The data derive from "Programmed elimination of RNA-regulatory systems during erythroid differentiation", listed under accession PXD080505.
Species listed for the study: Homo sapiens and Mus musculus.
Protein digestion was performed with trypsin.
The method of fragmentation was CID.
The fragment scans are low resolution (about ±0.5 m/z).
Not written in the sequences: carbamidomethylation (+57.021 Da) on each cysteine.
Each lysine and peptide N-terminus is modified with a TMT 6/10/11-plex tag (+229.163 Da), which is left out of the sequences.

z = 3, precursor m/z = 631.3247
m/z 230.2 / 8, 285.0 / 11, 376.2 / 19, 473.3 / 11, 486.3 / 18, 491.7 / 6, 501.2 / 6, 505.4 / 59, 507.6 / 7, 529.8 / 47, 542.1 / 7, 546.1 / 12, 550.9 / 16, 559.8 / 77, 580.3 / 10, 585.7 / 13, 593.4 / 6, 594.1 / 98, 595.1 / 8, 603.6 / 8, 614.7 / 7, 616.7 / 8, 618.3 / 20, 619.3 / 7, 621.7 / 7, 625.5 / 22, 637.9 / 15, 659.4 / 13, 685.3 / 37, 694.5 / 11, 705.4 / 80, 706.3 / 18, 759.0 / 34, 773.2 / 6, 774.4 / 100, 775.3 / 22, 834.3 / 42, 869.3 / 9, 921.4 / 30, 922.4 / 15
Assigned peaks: {"376.2": "y1", "505.4": "y2", "618.3": "y3", "705.4": "y4", "486.3": "y6^2+", "559.8": "y7^2+", "473.3": "b2", "659.4": "b3", "774.4": "b4", "921.4": "b5", "529.8": "b6^2+", "594.1": "b7^2+", "637.9": "b8^2+", "694.5": "b9^2+", "759.0": "b10^2+", "550.9": "y7-H2O^2+", "685.3": "b9-H2O^2+", "585.7": "b7-NH3^2+ or b7-H2O^2+", "625.5": "parent-H2O^3+", "619.3": "y3 13C", "706.3": "y4 13C", "775.3": "b4 13C", "922.4": "b5 13C"}
Plausible peptides:
#1 NEWDFHESLEK - 99%
Modified residues: only the fixed ones; Chemical formula: C80[13C]8H128N18[15N]2O26; Mass error: +0.3 ppm; Backbone bonds with an ion: 9 of 10; Organism: Mus musculus; Measured neutral mass: 1890.952 Da; Residues whose order the peaks leave open: N1-E2